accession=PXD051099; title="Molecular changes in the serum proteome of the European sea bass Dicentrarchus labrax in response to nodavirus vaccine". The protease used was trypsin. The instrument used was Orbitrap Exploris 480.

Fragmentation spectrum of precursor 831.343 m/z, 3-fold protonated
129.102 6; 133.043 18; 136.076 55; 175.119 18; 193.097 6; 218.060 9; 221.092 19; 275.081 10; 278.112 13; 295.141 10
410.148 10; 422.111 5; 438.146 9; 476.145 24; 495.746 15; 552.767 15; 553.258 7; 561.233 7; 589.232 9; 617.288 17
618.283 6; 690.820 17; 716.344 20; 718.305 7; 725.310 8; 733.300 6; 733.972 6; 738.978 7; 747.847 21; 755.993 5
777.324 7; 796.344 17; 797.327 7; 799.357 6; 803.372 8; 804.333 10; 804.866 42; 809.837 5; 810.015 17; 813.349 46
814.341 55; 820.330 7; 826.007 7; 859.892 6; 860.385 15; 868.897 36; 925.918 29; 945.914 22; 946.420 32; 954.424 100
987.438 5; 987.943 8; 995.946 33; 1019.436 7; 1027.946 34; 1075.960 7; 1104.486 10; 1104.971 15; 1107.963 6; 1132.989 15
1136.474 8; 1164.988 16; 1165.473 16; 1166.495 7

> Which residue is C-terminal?
R, arginine.

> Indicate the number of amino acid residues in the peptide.
Residue count: 20.

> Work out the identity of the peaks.
133.043 -> imm C(cam), 136.076 -> imm Y, 175.119 -> y1, 193.097 -> a2, 218.060 -> int(GC(cam)), 221.092 -> b2, 275.081 -> int(GGC(cam)), 278.112 -> b3, 410.148 -> a4, 438.146 -> b4, 495.746 -> y7++, 552.767 -> y8++, 617.288 -> y9++, 690.820 -> y10++, 738.978 -> y17+++, 747.847 -> y11++, 796.344 -> y12-NH3++, 804.866 -> y12++, 810.015 -> precursor-CH4SO+++, 859.892 -> y13-H2O++, 860.385 -> y13-NH3++, 868.897 -> y13++, 925.918 -> y14++, 945.914 -> y15-NH3++, 946.420 -> y15-NH3++ isotope, 954.424 -> y15++, 995.946 -> y16-CH4SO++, 1019.436 -> y16-NH3++, 1027.946 -> y16++, 1075.960 -> y17-CH4SO++, 1107.963 -> y17++, 1132.989 -> y19-CH4SO++, 1136.474 -> y18++, 1164.988 -> y19++

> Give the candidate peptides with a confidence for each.
1) YGGC(cam)M(ox)GNQNNFENEREC(cam)LQR, 0.99